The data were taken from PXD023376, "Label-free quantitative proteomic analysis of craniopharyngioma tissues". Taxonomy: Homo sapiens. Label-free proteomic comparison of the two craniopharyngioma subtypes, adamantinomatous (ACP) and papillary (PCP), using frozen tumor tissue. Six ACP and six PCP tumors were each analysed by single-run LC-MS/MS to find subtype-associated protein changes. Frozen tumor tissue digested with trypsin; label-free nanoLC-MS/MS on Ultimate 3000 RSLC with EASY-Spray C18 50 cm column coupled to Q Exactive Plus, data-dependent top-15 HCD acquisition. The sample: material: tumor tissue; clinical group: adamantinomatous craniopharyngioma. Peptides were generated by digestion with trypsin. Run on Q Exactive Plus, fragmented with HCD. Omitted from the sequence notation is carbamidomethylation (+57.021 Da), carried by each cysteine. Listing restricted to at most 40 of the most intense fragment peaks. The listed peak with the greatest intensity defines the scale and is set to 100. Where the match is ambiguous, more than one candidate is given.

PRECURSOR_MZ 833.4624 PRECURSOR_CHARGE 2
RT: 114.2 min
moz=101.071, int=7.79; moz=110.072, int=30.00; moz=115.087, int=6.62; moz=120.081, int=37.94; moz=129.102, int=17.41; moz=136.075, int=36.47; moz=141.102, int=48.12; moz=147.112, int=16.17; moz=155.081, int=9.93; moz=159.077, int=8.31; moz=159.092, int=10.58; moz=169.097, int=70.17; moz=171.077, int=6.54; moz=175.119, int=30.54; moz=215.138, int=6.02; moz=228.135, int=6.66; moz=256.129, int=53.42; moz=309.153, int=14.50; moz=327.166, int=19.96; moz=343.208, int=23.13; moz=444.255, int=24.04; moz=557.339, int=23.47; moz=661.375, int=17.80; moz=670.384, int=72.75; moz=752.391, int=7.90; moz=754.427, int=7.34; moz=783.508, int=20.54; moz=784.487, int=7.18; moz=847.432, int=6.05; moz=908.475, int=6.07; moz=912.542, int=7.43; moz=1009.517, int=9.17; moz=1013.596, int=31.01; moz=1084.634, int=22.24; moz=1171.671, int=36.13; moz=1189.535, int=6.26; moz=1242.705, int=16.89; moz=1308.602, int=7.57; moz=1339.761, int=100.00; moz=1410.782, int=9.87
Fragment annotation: 175.119 is y1, 343.208 is y3, 444.255 is y4, 557.339 is y5, 783.508 is y7, 912.542 is y8, 1013.596 is y9, 1084.634 is y10, 1171.671 is y11, 1242.705 is y12, 1339.761 is y13, 670.384 is y13 2+, 1410.782 is y14, 754.427 is y15 2+, 159.077 is b2, 256.129 is b3, 327.166 is b4, 661.375 is y13-H2O 2+, 309.153 is b4-H2O, 228.135 is a3, 141.102 is internal-AP-CO, 169.097 is internal-AP, 215.138 is internal-LT
Best match: SAPAPASATEILLTPAR 0.99
Precursor error: +0.3 ppm
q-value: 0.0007
From protein: Integral membrane protein 2C (ITM2C, Q9NQX7)
Position in protein: 24-40
Termini: one end was not made by the enzyme